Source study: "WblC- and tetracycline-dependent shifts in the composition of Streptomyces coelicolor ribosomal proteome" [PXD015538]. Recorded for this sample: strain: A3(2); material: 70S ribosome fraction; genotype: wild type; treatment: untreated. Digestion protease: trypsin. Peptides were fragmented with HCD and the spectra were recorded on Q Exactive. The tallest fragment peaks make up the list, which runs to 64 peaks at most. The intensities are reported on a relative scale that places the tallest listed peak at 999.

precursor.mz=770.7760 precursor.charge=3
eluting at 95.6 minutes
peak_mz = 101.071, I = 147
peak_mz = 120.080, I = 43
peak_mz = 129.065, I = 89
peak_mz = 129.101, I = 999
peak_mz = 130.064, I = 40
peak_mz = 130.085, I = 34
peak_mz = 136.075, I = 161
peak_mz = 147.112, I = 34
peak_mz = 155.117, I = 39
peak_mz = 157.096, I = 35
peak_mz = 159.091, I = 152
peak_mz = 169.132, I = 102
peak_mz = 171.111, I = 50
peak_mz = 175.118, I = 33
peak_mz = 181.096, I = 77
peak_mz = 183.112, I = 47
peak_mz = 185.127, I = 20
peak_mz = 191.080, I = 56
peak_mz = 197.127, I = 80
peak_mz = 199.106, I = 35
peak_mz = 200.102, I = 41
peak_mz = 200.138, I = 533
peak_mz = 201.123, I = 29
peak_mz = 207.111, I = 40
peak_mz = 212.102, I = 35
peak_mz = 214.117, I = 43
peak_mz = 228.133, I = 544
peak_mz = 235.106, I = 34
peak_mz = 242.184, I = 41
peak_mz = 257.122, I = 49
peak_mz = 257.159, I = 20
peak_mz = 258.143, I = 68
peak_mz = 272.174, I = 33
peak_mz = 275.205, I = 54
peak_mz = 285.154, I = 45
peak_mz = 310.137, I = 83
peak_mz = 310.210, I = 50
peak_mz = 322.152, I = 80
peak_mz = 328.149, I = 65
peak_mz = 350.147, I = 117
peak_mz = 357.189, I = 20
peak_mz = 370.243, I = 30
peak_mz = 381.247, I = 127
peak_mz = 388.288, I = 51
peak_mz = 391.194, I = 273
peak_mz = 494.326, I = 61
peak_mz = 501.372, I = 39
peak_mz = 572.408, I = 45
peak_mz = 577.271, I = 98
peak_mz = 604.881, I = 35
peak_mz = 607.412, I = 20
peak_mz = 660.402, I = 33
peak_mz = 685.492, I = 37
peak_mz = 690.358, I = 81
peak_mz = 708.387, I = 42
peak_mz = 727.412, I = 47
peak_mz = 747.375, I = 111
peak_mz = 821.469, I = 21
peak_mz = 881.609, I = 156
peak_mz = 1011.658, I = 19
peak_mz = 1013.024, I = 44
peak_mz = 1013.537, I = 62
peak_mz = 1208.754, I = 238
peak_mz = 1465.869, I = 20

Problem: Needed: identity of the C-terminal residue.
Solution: K (lysine).

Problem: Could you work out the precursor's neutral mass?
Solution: 2309.306 Da, i.e. (m/z − 1.00728) × 3.

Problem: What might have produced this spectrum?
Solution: (cam)-VAYWLGVGAQPTEPVLAILKK
Match confidence: 90%

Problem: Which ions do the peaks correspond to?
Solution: 101.071 Q immonium, 129.065 GA internal, 129.101 a1, 130.085 y1-NH3, 136.075 Y immonium, 147.112 y1, 157.096 b1, 159.091 W immonium, 169.132 PV-CO internal, 171.111 LG internal, 181.096 PT-H2O internal, 185.127 LA internal, 197.127 PV internal, 199.106 PT internal, 200.102 AQ internal, 200.138 a2, 207.111 AY-CO internal, 214.117 GVG internal, 228.133 b2, 235.106 AY internal, 242.184 LK internal, 257.122 GAQ internal, 275.205 y2, 285.154 GVGA internal, 310.137 PTE-H2O internal, 310.210 PVL internal, 322.152 YW-CO internal, 328.149 PTE internal, 350.147 YW internal, 357.189 WLG internal, 381.247 PVLA internal, 388.288 y3, 391.194 b3, 501.372 y4, 572.408 y5, 577.271 b4, 604.881 y11^2, 607.412 PVLAIL internal, 660.402 y12-NH3^2, 685.492 y6, 690.358 b5, 747.375 b6, 881.609 y8, 1208.754 y11